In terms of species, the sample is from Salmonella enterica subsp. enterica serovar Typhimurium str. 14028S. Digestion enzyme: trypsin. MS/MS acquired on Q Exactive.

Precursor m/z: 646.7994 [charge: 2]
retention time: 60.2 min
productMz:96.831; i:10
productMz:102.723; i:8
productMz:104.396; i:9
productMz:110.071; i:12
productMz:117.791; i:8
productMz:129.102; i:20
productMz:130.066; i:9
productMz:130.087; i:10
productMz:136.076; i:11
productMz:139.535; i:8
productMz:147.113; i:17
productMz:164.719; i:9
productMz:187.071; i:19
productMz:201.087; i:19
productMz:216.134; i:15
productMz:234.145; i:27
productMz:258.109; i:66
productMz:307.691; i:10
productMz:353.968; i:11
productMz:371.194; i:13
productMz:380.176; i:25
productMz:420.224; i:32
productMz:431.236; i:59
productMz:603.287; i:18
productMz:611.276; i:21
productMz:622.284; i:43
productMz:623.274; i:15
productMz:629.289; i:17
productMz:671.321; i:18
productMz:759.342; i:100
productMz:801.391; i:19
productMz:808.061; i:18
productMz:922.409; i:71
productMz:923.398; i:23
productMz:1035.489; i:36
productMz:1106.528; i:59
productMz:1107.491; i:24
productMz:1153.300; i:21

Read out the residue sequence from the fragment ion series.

Precursor m/z 646.7994, charge 2+, neutral mass 1291.584 Da.

y series from the C-terminal end, starting value H2O + H+ (19.018):
y1 147.113: +128.095 = K
y2 234.145: +87.032 = S
y3 420.224: +186.079 = W
y5 622.284: +202.060 = a gap consistent with A + M, or D + S
y6 759.342: +137.058 = H
y7 922.409: +163.067 = Y
y8 1035.489: +113.080 = L/I
y9 1106.528: +71.039 = A
The gap from the last y ion to the whole peptide (MH+) is 186.06, which corresponds to a gap consistent with W, or A + D, or E + G

From a start of one proton (1.007), the b ions read from the N-terminal end:
b? 187.071: +186.064 = a gap consistent with W, or A + D, or E + G
b? 258.109: +71.038 = A
b? 371.194: +113.085 = L/I
b? 671.321: +300.127 = a gap consistent with H + Y, or N + W

Together the steps give <186.064>ALYH<202.060>WSK, with each open stretch written as its mass. Leu and Ile weigh the same, so both are written L.

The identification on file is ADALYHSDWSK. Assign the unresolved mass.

AD accounts for the 186.064 gap (calc. 186.064).
SD accounts for the 202.060 gap (calc. 202.059).
Peptide mass: 1291.583 Da (calculated).

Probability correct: 99%
Labelled peaks: [(110.071, "imm(H)"), (129.102, "y1-H2O"), (130.087, "y1-NH3"), (136.076, "imm(Y)"), (147.113, "y1"), (187.071, "b2"), (216.134, "y2-H2O"), (234.145, "y2"), (258.109, "b3"), (371.194, "b4"), (380.176, "y6²⁺"), (420.224, "y3"), (611.276, "y10²⁺"), (622.284, "y5"), (671.321, "b6"), (759.342, "y6"), (922.409, "y7"), (1035.489, "y8"), (1106.528, "y9")]